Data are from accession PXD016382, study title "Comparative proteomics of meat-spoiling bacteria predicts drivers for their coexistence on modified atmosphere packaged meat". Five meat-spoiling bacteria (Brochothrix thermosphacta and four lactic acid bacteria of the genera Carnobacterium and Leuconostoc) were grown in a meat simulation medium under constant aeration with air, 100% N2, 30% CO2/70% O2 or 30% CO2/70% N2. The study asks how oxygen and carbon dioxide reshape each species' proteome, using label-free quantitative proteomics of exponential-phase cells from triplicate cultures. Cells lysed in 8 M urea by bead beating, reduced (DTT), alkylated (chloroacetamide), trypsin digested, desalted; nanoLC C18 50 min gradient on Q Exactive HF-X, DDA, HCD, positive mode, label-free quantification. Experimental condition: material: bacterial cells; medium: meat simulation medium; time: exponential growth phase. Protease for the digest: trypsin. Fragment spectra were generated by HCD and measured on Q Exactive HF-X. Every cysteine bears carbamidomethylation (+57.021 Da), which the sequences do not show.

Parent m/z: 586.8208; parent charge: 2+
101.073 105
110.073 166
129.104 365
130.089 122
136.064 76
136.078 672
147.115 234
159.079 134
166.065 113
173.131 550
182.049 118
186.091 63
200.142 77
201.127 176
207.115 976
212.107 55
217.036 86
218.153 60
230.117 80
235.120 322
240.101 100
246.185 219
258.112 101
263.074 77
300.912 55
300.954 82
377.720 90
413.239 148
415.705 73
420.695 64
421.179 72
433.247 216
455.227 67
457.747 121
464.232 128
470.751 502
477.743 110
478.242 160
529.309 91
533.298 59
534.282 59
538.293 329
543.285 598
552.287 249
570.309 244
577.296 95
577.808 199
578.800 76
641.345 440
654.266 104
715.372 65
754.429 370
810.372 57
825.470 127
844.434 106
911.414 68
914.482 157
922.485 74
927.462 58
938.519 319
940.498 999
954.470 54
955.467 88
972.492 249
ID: PHGGGGIVHDVK
How sure: 55%
Peak identities: {"imm. H": 110.073, "y1-H2O": 129.104, "y1-NH3": 130.089, "y1": 147.115, "b2": 235.120, "y2": 246.185, "b10-H2O++": 455.227, "b10++": 464.232, "y11++": 538.293, "b10": 927.462, "y10": 938.519}